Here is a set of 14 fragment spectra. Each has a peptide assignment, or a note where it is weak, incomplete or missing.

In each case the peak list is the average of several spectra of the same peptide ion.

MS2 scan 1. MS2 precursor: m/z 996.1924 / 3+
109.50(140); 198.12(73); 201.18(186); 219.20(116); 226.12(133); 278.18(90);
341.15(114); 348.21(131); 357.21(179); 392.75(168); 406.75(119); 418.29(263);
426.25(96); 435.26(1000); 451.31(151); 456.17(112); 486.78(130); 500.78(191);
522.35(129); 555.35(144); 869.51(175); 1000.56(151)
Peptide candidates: {"(+304.21)-LHTGVGMIFLPQDDTFMQEAK(+304.21)": "probable"}
Labelled peaks:
109.50(140) = none; 198.12(73) = internal PQ-CO; 201.18(186) = none; 219.20(116) = none; 226.12(133) = internal PQ; 278.18(90) = b2 2+;
341.15(114) = internal PQD; 348.21(131) = b4-H2O 2+; 357.21(179) = b4 2+; 392.75(168) = none; 406.75(119) = b5 2+; 418.29(263) = b1;
426.25(96) = b6-H2O 2+; 435.26(1000) = b6 2+; 451.31(151) = y1; 456.17(112) = internal PQDD; 486.78(130) = none; 500.78(191) = b7 2+;
522.35(129) = y2; 555.35(144) = b2; 869.51(175) = b6; 1000.56(151) = b7

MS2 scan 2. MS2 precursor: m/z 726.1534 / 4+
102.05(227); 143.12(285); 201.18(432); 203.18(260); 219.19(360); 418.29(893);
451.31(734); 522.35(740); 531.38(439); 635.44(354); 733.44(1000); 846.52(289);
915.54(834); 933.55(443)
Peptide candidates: {"(+304.21)-IISDISVAVESGEFDTEGLLAK(+304.21)": "probable"}
Labelled peaks:
102.05(227) = Imm-E; 143.12(285) = none; 201.18(432) = none; 203.18(260) = none; 219.19(360) = none; 418.29(893) = b1;
451.31(734) = y1; 522.35(740) = y2; 531.38(439) = b2; 635.44(354) = y3; 733.44(1000) = b4; 846.52(289) = b5;
915.54(834) = b6-H2O; 933.55(443) = b6

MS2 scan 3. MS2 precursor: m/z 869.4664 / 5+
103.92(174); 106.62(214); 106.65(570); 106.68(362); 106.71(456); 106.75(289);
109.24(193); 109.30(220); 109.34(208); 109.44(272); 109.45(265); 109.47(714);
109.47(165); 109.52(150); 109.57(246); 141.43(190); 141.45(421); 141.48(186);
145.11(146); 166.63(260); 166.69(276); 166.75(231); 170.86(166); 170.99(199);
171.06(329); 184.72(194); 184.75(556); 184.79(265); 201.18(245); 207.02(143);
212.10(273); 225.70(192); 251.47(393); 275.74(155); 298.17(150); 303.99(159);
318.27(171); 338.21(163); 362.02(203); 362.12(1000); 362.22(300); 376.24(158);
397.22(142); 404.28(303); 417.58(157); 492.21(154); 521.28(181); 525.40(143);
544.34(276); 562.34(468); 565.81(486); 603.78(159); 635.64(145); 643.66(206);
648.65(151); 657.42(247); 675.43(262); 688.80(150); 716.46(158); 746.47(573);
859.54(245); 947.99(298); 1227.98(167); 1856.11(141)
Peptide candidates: {"(+304.21)-VASIALSPN(+0.98)VSAQIFMGLMVNPPK(+304.21)PGDISYDQFAR": "outside chance", "(+304.21)-VASIALSPNVSAQIFMGLMVN(+0.98)PPK(+304.21)PGDISYDQFAR": "outside chance", "(+304.21)-VASIALSPNVSAQ(+0.98)IFMGLMVNPPK(+304.21)PGDISYDQFAR": "outside chance"}
Same sequence; the site is what is uncertain.
Labelled peaks for the first candidate:
103.92(174) = none; 106.62(214) = none; 106.65(570) = none; 106.68(362) = none; 106.71(456) = none; 106.75(289) = none;
109.24(193) = none; 109.30(220) = none; 109.34(208) = none; 109.44(272) = none; 109.45(265) = none; 109.47(714) = none;
109.47(165) = none; 109.52(150) = none; 109.57(246) = none; 141.43(190) = none; 141.45(421) = none; 141.48(186) = none;
145.11(146) = none; 166.63(260) = none; 166.69(276) = none; 166.75(231) = none; 170.86(166) = none; 170.99(199) = none;
171.06(329) = none; 184.72(194) = none; 184.75(556) = none; 184.79(265) = none; 201.18(245) = none; 207.02(143) = none;
212.10(273) = none; 225.70(192) = none; 251.47(393) = none; 275.74(155) = none; 298.17(150) = none; 303.99(159) = none;
318.27(171) = none; 338.21(163) = none; 362.02(203) = none; 362.12(1000) = none; 362.22(300) = none; 376.24(158) = none;
397.22(142) = none; 404.28(303) = b1; 417.58(157) = none; 492.21(154) = none; 521.28(181) = y4; 525.40(143) = none;
544.34(276) = b3-H2O; 562.34(468) = b3; 565.81(486) = none; 603.78(159) = none; 635.64(145) = none; 643.66(206) = none;
648.65(151) = none; 657.42(247) = b4-H2O; 675.43(262) = b4; 688.80(150) = none; 716.46(158) = none; 746.47(573) = b5;
859.54(245) = b6; 947.99(298) = y14 2+; 1227.98(167) = none; 1856.11(141) = none

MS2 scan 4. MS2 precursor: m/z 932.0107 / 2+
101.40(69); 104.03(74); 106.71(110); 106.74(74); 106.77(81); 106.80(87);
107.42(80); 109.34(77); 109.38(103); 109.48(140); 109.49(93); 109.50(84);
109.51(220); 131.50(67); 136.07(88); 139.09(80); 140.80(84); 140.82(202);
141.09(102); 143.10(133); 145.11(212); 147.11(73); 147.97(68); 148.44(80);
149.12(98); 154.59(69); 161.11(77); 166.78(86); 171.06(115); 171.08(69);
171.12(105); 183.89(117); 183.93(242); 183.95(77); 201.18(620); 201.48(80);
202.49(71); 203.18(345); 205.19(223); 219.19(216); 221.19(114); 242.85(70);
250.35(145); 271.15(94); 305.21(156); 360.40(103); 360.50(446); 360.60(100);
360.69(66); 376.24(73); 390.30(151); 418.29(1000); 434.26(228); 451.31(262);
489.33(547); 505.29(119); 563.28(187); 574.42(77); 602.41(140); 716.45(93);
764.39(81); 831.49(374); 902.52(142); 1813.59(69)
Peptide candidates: {"(+304.21)-LALNDAMTYDK(+304.21)": "secure"}
Labelled peaks:
101.40(69) = none; 104.03(74) = none; 106.71(110) = none; 106.74(74) = none; 106.77(81) = none; 106.80(87) = none;
107.42(80) = none; 109.34(77) = none; 109.38(103) = none; 109.48(140) = none; 109.49(93) = none; 109.50(84) = none;
109.51(220) = none; 131.50(67) = none; 136.07(88) = Imm-Y; 139.09(80) = none; 140.80(84) = none; 140.82(202) = none;
141.09(102) = none; 143.10(133) = none; 145.11(212) = none; 147.11(73) = none; 147.97(68) = none; 148.44(80) = none;
149.12(98) = none; 154.59(69) = none; 161.11(77) = none; 166.78(86) = none; 171.06(115) = none; 171.08(69) = none;
171.12(105) = none; 183.89(117) = none; 183.93(242) = none; 183.95(77) = none; 201.18(620) = none; 201.48(80) = none;
202.49(71) = none; 203.18(345) = none; 205.19(223) = none; 219.19(216) = none; 221.19(114) = none; 242.85(70) = none;
250.35(145) = none; 271.15(94) = none; 305.21(156) = tag ion; 360.40(103) = none; 360.50(446) = none; 360.60(100) = none;
360.69(66) = none; 376.24(73) = none; 390.30(151) = a1; 418.29(1000) = b1; 434.26(228) = none; 451.31(262) = y1;
489.33(547) = b2; 505.29(119) = none; 563.28(187) = none; 574.42(77) = a3; 602.41(140) = b3; 716.45(93) = b4;
764.39(81) = none; 831.49(374) = b5; 902.52(142) = b6; 1813.59(69) = none

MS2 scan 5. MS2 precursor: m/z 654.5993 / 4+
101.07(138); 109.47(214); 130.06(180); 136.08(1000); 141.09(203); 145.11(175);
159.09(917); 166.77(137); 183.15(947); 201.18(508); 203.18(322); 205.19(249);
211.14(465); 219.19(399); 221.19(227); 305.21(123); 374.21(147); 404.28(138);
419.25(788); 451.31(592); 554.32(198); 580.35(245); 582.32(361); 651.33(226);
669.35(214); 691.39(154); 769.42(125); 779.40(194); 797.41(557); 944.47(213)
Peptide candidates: {"(+304.21)-NYSQFVGFPIYTWQEK(+304.21)": "probable"}
Labelled peaks:
101.07(138) = Imm-Q; 109.47(214) = none; 130.06(180) = none; 136.08(1000) = Imm-Y; 141.09(203) = none; 145.11(175) = none;
159.09(917) = Imm-W; 166.77(137) = none; 183.15(947) = internal PI-CO; 201.18(508) = none; 203.18(322) = none; 205.19(249) = none;
211.14(465) = internal PI; 219.19(399) = none; 221.19(227) = none; 305.21(123) = tag ion; 374.21(147) = internal PIY; 404.28(138) = none;
419.25(788) = b1; 451.31(592) = y1; 554.32(198) = a2; 580.35(245) = y2; 582.32(361) = b2; 651.33(226) = b3-H2O;
669.35(214) = b3; 691.39(154) = y3-NH3; 769.42(125) = a4; 779.40(194) = b4-H2O; 797.41(557) = b4; 944.47(213) = b5

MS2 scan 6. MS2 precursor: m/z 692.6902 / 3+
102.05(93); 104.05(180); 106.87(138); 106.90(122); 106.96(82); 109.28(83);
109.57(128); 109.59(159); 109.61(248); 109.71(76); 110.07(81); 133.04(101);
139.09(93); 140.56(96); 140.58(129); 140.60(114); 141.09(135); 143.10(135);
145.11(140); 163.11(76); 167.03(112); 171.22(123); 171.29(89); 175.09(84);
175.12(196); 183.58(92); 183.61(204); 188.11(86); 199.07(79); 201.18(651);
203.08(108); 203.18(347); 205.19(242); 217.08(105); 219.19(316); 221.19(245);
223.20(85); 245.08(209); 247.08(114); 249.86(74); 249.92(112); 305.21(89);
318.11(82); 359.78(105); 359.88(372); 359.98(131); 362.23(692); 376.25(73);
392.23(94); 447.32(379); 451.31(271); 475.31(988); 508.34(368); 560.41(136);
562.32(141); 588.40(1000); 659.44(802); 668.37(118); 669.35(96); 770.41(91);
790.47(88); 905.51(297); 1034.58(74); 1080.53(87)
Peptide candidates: {"(+304.21)-GILAMDESN(+0.98)ATC(+57.02)GK(+304.21)": "secure"}
Labelled peaks:
102.05(93) = Imm-E; 104.05(180) = Imm-M; 106.87(138) = none; 106.90(122) = none; 106.96(82) = none; 109.28(83) = none;
109.57(128) = none; 109.59(159) = none; 109.61(248) = none; 109.71(76) = none; 110.07(81) = none; 133.04(101) = Imm-C(cam);
139.09(93) = none; 140.56(96) = none; 140.58(129) = none; 140.60(114) = none; 141.09(135) = none; 143.10(135) = none;
145.11(140) = none; 163.11(76) = none; 167.03(112) = none; 171.22(123) = none; 171.29(89) = none; 175.09(84) = internal AM-CO;
175.12(196) = none; 183.58(92) = none; 183.61(204) = none; 188.11(86) = none; 199.07(79) = internal ES-H2O; 201.18(651) = none;
203.08(108) = internal AM; 203.18(347) = none; 205.19(242) = none; 217.08(105) = internal ES; 219.19(316) = none; 221.19(245) = none;
223.20(85) = none; 245.08(209) = internal DE; 247.08(114) = internal MD; 249.86(74) = none; 249.92(112) = none; 305.21(89) = tag ion;
318.11(82) = internal AMD; 359.78(105) = none; 359.88(372) = none; 359.98(131) = none; 362.23(692) = b1; 376.25(73) = none;
392.23(94) = none; 447.32(379) = a2; 451.31(271) = y1; 475.31(988) = b2; 508.34(368) = y2; 560.41(136) = a3;
562.32(141) = none; 588.40(1000) = b3; 659.44(802) = b4; 668.37(118) = y3; 669.35(96) = none; 770.41(91) = none;
790.47(88) = b5; 905.51(297) = b6; 1034.58(74) = none; 1080.53(87) = none

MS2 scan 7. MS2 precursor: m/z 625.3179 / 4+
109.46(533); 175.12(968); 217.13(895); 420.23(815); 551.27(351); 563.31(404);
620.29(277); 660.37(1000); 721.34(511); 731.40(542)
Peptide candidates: {"(+304.21)-DMSTVQNATPFN(+0.98)GVAPSTTVR": "uncertain", "(+304.21)-DMSTVQN(+0.98)ATPFNGVAPSTTVR": "outside chance", "(+304.21)-DMSTVQ(+0.98)NATPFNGVAPSTTVR": "outside chance"}
Same sequence; the site is what is uncertain.
Labelled peaks for the first candidate:
109.46(533) = none; 175.12(968) = y1; 217.13(895) = none; 420.23(815) = b1; 551.27(351) = b2; 563.31(404) = y5;
620.29(277) = b3-H2O; 660.37(1000) = y6; 721.34(511) = b4-H2O; 731.40(542) = y7

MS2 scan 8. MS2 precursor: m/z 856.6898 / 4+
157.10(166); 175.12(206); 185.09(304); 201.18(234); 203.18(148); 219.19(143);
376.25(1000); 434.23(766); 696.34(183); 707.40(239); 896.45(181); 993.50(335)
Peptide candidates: {"(+304.21)-APSFIFVEDRPAPLDATSDPPSLFDGTTR": "probable"}
Labelled peaks:
157.10(166) = internal PS-CO; 175.12(206) = y1; 185.09(304) = internal PS; 201.18(234) = none; 203.18(148) = none; 219.19(143) = none;
376.25(1000) = b1; 434.23(766) = y4; 696.34(183) = y6; 707.40(239) = b4; 896.45(181) = y8; 993.50(335) = y9

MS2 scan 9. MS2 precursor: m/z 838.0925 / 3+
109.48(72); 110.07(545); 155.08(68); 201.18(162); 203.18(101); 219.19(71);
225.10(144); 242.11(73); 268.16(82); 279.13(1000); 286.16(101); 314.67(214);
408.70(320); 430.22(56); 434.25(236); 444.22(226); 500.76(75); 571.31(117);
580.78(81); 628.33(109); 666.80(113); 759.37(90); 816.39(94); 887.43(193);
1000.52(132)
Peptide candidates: {"(+304.21)-EHGMGAIC(+57.02)N(+0.98)GIALHSPGLIPY": "secure"}
Labelled peaks:
109.48(72) = none; 110.07(545) = Imm-H; 155.08(68) = internal PG; 201.18(162) = none; 203.18(101) = none; 219.19(71) = none;
225.10(144) = internal HS; 242.11(73) = internal SPG; 268.16(82) = internal PGL; 279.13(1000) = y2; 286.16(101) = b2 2+; 314.67(214) = b3 2+;
408.70(320) = b5 2+; 430.22(56) = none; 434.25(236) = b1; 444.22(226) = b6 2+; 500.76(75) = b7 2+; 571.31(117) = b2;
580.78(81) = b8 2+; 628.33(109) = b3; 666.80(113) = b10 2+; 759.37(90) = b4; 816.39(94) = b5; 887.43(193) = b6;
1000.52(132) = b7

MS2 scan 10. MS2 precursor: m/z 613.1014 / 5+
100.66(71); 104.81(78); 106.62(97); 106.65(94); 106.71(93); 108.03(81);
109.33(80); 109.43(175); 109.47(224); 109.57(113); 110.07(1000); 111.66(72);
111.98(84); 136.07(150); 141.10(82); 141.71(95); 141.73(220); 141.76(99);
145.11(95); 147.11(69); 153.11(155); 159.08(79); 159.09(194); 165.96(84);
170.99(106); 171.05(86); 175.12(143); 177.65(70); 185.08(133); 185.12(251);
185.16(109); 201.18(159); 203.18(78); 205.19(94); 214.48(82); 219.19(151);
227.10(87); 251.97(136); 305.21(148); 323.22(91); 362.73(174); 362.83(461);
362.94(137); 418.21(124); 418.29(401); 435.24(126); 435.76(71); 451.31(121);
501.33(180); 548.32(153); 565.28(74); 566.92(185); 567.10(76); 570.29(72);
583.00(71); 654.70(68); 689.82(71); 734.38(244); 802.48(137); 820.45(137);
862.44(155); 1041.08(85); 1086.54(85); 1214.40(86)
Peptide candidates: {"(+304.21)-ITADDAPGETWHMVFSHQGEIPYR": "probable"}
Labelled peaks:
100.66(71) = none; 104.81(78) = none; 106.62(97) = none; 106.65(94) = none; 106.71(93) = none; 108.03(81) = none;
109.33(80) = none; 109.43(175) = none; 109.47(224) = none; 109.57(113) = none; 110.07(1000) = Imm-H; 111.66(72) = none;
111.98(84) = none; 136.07(150) = Imm-Y; 141.10(82) = none; 141.71(95) = none; 141.73(220) = none; 141.76(99) = none;
145.11(95) = none; 147.11(69) = none; 153.11(155) = none; 159.08(79) = none; 159.09(194) = Imm-W; 165.96(84) = none;
170.99(106) = none; 171.05(86) = none; 175.12(143) = y1; 177.65(70) = none; 185.08(133) = none; 185.12(251) = none;
185.16(109) = none; 201.18(159) = none; 203.18(78) = none; 205.19(94) = none; 214.48(82) = none; 219.19(151) = none;
227.10(87) = none; 251.97(136) = none; 305.21(148) = tag ion; 323.22(91) = none; 362.73(174) = none; 362.83(461) = none;
362.94(137) = none; 418.21(124) = y3-NH3; 418.29(401) = b1; 435.24(126) = y3; 435.76(71) = none; 451.31(121) = none;
501.33(180) = b2-H2O; 548.32(153) = y4; 565.28(74) = none; 566.92(185) = none; 567.10(76) = none; 570.29(72) = none;
583.00(71) = none; 654.70(68) = none; 689.82(71) = none; 734.38(244) = y6; 802.48(137) = none; 820.45(137) = b5;
862.44(155) = y7; 1041.08(85) = none; 1086.54(85) = y9; 1214.40(86) = none

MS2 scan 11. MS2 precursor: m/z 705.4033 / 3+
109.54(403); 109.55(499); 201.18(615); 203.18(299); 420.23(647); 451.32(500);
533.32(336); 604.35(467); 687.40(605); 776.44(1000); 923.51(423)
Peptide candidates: {"(+304.21)-DLATAFLN(+0.98)VLGNEK(+304.21)": "favoured", "(+304.21)-DLATAFLNVLGN(+0.98)EK(+304.21)": "outside chance"}
Same sequence; the site is what is uncertain.
Labelled peaks for the first candidate:
109.54(403) = none; 109.55(499) = none; 201.18(615) = none; 203.18(299) = none; 420.23(647) = b1; 451.32(500) = y1;
533.32(336) = b2; 604.35(467) = b3; 687.40(605) = b4-H2O; 776.44(1000) = b5; 923.51(423) = b6

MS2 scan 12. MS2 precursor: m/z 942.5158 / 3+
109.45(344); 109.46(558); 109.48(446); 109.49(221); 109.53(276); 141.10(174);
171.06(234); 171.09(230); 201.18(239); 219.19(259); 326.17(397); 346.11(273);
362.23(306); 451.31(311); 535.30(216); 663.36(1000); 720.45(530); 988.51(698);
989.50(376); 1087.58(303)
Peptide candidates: {"(+304.21)-TEQPLDVLVC(+57.02)NAAVYQPTAK(+304.21)": "probable"}
Labelled peaks:
109.45(344) = none; 109.46(558) = none; 109.48(446) = none; 109.49(221) = none; 109.53(276) = none; 141.10(174) = none;
171.06(234) = none; 171.09(230) = none; 201.18(239) = none; 219.19(259) = none; 326.17(397) = internal PLD; 346.11(273) = internal C(+57.02)NA;
362.23(306) = none; 451.31(311) = y1; 535.30(216) = b2; 663.36(1000) = b3; 720.45(530) = y4; 988.51(698) = b6;
989.50(376) = b6 isotope; 1087.58(303) = b7

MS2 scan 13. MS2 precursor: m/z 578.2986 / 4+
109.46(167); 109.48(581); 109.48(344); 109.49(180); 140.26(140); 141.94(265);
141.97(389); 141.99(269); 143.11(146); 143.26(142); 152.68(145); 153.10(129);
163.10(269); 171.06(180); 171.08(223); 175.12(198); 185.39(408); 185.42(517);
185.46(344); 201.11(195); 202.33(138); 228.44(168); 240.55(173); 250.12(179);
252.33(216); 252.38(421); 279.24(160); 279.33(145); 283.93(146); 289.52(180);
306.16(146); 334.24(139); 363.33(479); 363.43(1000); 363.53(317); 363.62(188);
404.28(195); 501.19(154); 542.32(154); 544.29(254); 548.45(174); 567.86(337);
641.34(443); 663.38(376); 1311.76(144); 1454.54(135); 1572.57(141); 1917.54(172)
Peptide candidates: {"(+304.21)-VSTAIATDTTTDTSPPSQGR": "probable"}
Labelled peaks:
109.46(167) = none; 109.48(581) = none; 109.48(344) = none; 109.49(180) = none; 140.26(140) = none; 141.94(265) = none;
141.97(389) = none; 141.99(269) = none; 143.11(146) = none; 143.26(142) = none; 152.68(145) = none; 153.10(129) = none;
163.10(269) = none; 171.06(180) = none; 171.08(223) = none; 175.12(198) = y1; 185.39(408) = none; 185.42(517) = none;
185.46(344) = none; 201.11(195) = none; 202.33(138) = none; 228.44(168) = none; 240.55(173) = none; 250.12(179) = none;
252.33(216) = none; 252.38(421) = none; 279.24(160) = none; 279.33(145) = none; 283.93(146) = none; 289.52(180) = none;
306.16(146) = none; 334.24(139) = none; 363.33(479) = none; 363.43(1000) = none; 363.53(317) = none; 363.62(188) = none;
404.28(195) = b1; 501.19(154) = none; 542.32(154) = none; 544.29(254) = y5; 548.45(174) = none; 567.86(337) = none;
641.34(443) = y6; 663.38(376) = b4; 1311.76(144) = none; 1454.54(135) = none; 1572.57(141) = none; 1917.54(172) = none

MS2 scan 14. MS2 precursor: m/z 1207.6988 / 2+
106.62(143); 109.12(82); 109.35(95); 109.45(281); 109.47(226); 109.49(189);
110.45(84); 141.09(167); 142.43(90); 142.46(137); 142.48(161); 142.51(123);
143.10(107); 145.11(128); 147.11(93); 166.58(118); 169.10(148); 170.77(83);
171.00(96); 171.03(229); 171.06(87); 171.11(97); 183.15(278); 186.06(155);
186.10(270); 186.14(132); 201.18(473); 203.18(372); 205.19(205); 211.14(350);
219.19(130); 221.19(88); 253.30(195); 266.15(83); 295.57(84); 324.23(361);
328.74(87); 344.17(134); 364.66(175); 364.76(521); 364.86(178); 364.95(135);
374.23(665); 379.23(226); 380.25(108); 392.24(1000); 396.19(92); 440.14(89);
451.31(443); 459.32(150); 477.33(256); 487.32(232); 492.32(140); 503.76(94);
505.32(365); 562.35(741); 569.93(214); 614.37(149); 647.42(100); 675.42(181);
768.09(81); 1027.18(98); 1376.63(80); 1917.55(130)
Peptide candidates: {"(+304.21)-SIGINSFGASAPAPLLYK(+304.21)": "probable"}
Labelled peaks:
106.62(143) = none; 109.12(82) = none; 109.35(95) = none; 109.45(281) = none; 109.47(226) = none; 109.49(189) = none;
110.45(84) = none; 141.09(167) = none; 142.43(90) = none; 142.46(137) = none; 142.48(161) = none; 142.51(123) = none;
143.10(107) = none; 145.11(128) = none; 147.11(93) = none; 166.58(118) = none; 169.10(148) = none; 170.77(83) = none;
171.00(96) = none; 171.03(229) = none; 171.06(87) = none; 171.11(97) = none; 183.15(278) = none; 186.06(155) = none;
186.10(270) = none; 186.14(132) = none; 201.18(473) = none; 203.18(372) = none; 205.19(205) = none; 211.14(350) = none;
219.19(130) = none; 221.19(88) = none; 253.30(195) = none; 266.15(83) = internal PAP; 295.57(84) = none; 324.23(361) = internal PLL;
328.74(87) = none; 344.17(134) = none; 364.66(175) = none; 364.76(521) = none; 364.86(178) = none; 364.95(135) = none;
374.23(665) = none; 379.23(226) = internal PAPL; 380.25(108) = none; 392.24(1000) = b1; 396.19(92) = none; 440.14(89) = none;
451.31(443) = y1; 459.32(150) = none; 477.33(256) = a2; 487.32(232) = none; 492.32(140) = none; 503.76(94) = none;
505.32(365) = b2; 562.35(741) = b3; 569.93(214) = none; 614.37(149) = y2; 647.42(100) = a4; 675.42(181) = b4;
768.09(81) = none; 1027.18(98) = none; 1376.63(80) = none; 1917.55(130) = none

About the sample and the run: Material from Arabidopsis thaliana was analysed. Fragmentation: HCD.